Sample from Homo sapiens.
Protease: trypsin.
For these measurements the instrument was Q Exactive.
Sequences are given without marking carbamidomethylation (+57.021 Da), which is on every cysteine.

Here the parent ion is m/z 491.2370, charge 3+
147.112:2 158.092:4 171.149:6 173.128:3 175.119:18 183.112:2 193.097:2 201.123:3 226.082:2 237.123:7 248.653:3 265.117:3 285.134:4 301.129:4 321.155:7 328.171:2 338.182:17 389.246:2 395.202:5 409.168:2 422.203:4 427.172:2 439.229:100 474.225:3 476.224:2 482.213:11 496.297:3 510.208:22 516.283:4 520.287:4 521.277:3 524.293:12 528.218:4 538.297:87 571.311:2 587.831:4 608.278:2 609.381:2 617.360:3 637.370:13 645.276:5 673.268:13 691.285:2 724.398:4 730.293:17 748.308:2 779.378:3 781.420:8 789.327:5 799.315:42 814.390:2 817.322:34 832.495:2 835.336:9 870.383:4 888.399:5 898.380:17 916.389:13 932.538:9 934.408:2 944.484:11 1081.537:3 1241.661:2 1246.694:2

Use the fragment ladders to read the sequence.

With a charge of 3+, the precursor at m/z 491.2370 amounts to 1470.689 Da as a neutral molecule.

We read the y series from the C-terminus, starting from water plus a proton (19.018):
y1 175.119: +156.101 = R
y2 338.182: +163.063 = Y
y3 439.229: +101.047 = T
y4 538.297: +99.068 = V
y5 637.370: +99.073 = V
y6 724.398: +87.028 = S
y7 781.420: +57.022 = G
y8 944.484: +163.064 = Y
y9 1081.537: +137.053 = H
Remainder from the last y ion to MH+: 390.16 = residues not identified by this step

b-ion ladder, read starting at the N-terminus, from a single proton (1.007):
b? 528.218: +527.211 = residues not identified by this step
b? 691.285: +163.067 = Y
b? 748.308: +57.023 = G
b? 835.336: +87.028 = S
b? 934.408: +99.072 = V

Combined: {390.16}HYGSVVTYR. These steps give only the mass of each gap.

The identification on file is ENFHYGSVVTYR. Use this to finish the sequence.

- ENF: calculated 390.154, observed 390.16
Calculated mass 1470.689 Da; observed 1470.689 Da.

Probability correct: 0.99
Peak assignments: y3 = 439.229, y4 = 538.297, b7-H2O = 817.322, b4-H2O = 510.208, y1 = 175.119, b6-H2O = 730.293, y2 = 338.182, b5-H2O = 673.268, b8-H2O = 916.389, y5 = 637.370, y8 = 944.484, b7 = 835.336, y7 = 781.420, y2-NH3 = 321.155, internal TY-CO = 237.123, y1-NH3 = 158.092, y6 = 724.398, y4-H2O = 520.287, y3-NH3 = 422.203, b4 = 528.218, internal HY = 301.129, internal FH = 285.134, internal VT-CO = 173.128, internal VT = 201.123, y9 = 1081.537, y4-NH3 = 521.277, internal TY = 265.117, b6 = 748.308, internal VT-H2O = 183.112, b5 = 691.285, b7-H2O²⁺ = 409.168, b8 = 934.408, b2-H2O = 226.082